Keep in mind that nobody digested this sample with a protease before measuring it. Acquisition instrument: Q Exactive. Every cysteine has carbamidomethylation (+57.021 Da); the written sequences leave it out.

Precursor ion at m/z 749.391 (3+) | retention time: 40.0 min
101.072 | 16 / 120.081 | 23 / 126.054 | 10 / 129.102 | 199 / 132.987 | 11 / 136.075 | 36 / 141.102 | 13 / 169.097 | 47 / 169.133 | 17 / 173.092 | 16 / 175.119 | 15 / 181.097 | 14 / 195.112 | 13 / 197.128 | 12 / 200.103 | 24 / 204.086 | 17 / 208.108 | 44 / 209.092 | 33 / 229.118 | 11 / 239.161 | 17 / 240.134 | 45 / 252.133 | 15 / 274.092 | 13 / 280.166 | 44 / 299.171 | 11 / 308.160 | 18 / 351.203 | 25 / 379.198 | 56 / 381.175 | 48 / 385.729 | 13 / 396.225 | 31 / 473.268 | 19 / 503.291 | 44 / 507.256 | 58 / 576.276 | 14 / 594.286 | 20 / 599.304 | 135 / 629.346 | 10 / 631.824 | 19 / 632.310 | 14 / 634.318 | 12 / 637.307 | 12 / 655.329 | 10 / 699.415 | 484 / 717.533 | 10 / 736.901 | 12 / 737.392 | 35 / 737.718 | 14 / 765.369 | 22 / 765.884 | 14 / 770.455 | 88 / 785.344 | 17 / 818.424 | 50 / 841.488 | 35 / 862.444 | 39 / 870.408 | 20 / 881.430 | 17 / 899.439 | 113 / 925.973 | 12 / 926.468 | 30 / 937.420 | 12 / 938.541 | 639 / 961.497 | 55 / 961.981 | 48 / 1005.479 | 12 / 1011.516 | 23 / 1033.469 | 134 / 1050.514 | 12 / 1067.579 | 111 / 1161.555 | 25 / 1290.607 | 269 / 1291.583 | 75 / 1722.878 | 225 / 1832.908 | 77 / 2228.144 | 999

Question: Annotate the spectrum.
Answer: 175.119 y(1)+ +R | 503.291 y(4)+ +SIQ | 699.415 y(6)+ +PV | 770.455 y(7)+ +A | 385.729 y(7)++ | 841.488 y(8)+ +A | 938.541 y(9)+ +P | 1067.579 y(10)+ +E | 736.901 y(14)++ | 818.424 y(15)++ +Y | 1722.878 y(16)+ +S | 925.973 y(17)++ +Q | 961.497 y(18)++ +A | 396.225 b(4)+ | 1832.908 y(17)-H2O+ | 208.108 b(2)-H2O+ | 209.092 b(2)-NH3+ | 308.160 b(3)-NH3+ | 379.198 b(4)-NH3+ | 507.256 b(5)-NH3+ | 594.286 b(6)-NH3+ | 870.408 b(9)-H2O+ | 1033.469 b(10)-H2O+ | 1161.555 b(11)-H2O+ | 1290.607 b(12)-H2O+ | 1291.583 b(12)-NH3+ | 765.369 b(15)-H2O++ | 101.072 a(1)+ | 141.102 internal-PA-CO | 169.097 internal-PA | 169.133 internal-PV-CO | 197.128 internal-PV | 200.103 internal-AQ | 240.134 internal-PAA | 299.171 internal-VAQ | 136.075 imm Y

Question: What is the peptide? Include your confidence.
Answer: QPVAQSYGGYKEPAAPVSIQR
Confidence: 99%
Other candidates: none close

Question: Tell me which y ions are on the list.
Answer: y1, y4, y6, y7, y8, y9, y10, y14, y15, y16, y17 and y18.

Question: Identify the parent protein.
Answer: LIM and SH3 domain protein 1 (LASP1, Q14847), residues 177 to 197.

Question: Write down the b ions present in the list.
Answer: b4.